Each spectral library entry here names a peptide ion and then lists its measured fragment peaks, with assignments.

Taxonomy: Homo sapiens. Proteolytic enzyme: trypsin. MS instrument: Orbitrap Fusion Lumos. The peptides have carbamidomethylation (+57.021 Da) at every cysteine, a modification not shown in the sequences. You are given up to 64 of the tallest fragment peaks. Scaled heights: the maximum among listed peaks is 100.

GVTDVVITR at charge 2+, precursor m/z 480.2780
101.0707 / 9
110.0707 / 18
115.0860 / 8
120.0803 / 12
129.1017 / 100 = a2
130.0645 / 17
130.0859 / 25
132.0802 / 11
136.0752 / 11
147.1122 / 47
148.1175 / 6
157.0967 / 22 = b2
159.0786 / 7
159.0912 / 64
169.0974 / 6
170.0588 / 9
173.1279 / 98
175.1186 / 16 = y1
178.1931 / 30
183.1488 / 6
185.1630 / 7
187.1433 / 13
199.1793 / 14
201.1232 / 20
215.1025 / 9
217.0816 / 13
225.0970 / 6
226.1180 / 11
228.1337 / 6
246.1809 / 16
258.1433 / 12 = b3
260.1980 / 11
273.1333 / 11
276.1661 / 11 = y2
316.1516 / 8 = int VTD
325.1871 / 6
329.1438 / 14
355.1613 / 7 = b4-H2O
362.1971 / 9
373.1682 / 10 = b4
377.2201 / 9
389.2511 / 29 = y3
400.2542 / 7
430.2327 / 8
471.2663 / 26
488.3185 / 55 = y4
549.2816 / 7
565.3083 / 10
577.2726 / 15
584.3788 / 17
587.3890 / 41 = y5
604.3438 / 12
671.4061 / 22
696.3531 / 12
702.4136 / 51 = y6
715.3688 / 6
723.3788 / 49
747.3773 / 13
761.9495 / 7
772.4567 / 27
803.4617 / 68 = y7
831.4741 / 7
845.4550 / 7
861.4476 / 12
Match confidence: 0.99

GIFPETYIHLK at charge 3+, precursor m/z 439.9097
120.0719 / 7
120.0801 / 100 = imm. F
120.8507 / 4
127.0749 / 5
129.1014 / 9 = y1-H2O
130.0856 / 11 = y1-NH3
136.0751 / 12 = imm. Y
143.1172 / 64 = a2
147.1122 / 17 = y1
152.5056 / 5
171.1128 / 7 = b2
175.1183 / 10
183.1485 / 20
197.1278 / 5
199.1069 / 18 = int PE-CO
211.1433 / 17
217.1332 / 17 = int FP-CO
220.0911 / 5
225.3671 / 6
227.1012 / 14 = int PE
245.1271 / 12 = int FP
251.1496 / 7 = int IH
285.6675 / 6
287.1643 / 5
310.1763 / 9
326.1723 / 6
366.7157 / 13
397.2558 / 18 = y3
427.5964 / 6
500.7755 / 20 = y8++
520.3114 / 23
574.3057 / 7 = y9++
604.2908 / 6
628.3499 / 6
635.3737 / 13
673.4009 / 7 = y5
732.4280 / 15
774.4460 / 21 = y6
903.4967 / 19 = y7
904.4880 / 8
Match confidence: 0.99